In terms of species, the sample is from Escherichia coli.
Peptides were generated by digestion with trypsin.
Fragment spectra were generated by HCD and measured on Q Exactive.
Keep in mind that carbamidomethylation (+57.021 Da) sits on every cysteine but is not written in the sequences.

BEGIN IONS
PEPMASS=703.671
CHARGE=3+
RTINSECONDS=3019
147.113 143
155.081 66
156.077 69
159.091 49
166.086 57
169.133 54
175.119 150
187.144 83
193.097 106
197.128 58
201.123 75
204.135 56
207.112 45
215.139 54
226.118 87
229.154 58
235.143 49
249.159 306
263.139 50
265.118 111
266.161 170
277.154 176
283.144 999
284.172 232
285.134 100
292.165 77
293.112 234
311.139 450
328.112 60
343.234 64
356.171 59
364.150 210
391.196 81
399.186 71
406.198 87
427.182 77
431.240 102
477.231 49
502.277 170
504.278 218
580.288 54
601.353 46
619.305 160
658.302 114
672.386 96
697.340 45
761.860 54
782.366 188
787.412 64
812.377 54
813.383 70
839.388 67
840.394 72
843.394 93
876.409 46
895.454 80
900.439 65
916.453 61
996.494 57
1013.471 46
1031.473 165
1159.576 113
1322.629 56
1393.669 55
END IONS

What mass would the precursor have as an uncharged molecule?
Multiplying (m/z − 1.00728) by 3 gives a neutral mass of 2107.991 Da.

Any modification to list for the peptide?
No reportable modification.

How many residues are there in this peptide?
The peptide has 17 residues.

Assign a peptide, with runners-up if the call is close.
FYIYEAYKDEDAVAFHK - 99%

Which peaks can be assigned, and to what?
* 283.144 = a2
* 311.139 = b2
* 249.159 = int. YI-CO
* 293.112 = int. YE
* 284.172 = y2
* 364.150 = int. YEA
* 277.154 = int. YI
* 502.277 = y4
* 266.161 = y2-H2O
* 1031.473 = y9
* 147.113 = y1
* 1159.576 = y10
* 265.118 = int. YE-CO
* 431.240 = y3
* 285.134 = int. FH
* 672.386 = y6
* 843.394 = y14^2+
* 406.198 = int. IYE
* 292.165 = int. YK
* 787.412 = y7
* 916.453 = y8
* 356.171 = int. AFH
* 1322.629 = y11
* 1393.669 = y12
* 761.860 = y13^2+
* 580.288 = y10^2+
* 477.231 = int. IYEA
* 1013.471 = y9-H2O
* 697.340 = y12^2+

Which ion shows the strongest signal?
The ion a2 accounts for m/z 283.144: the first 2 residues (FY), charge 1+, minus CO.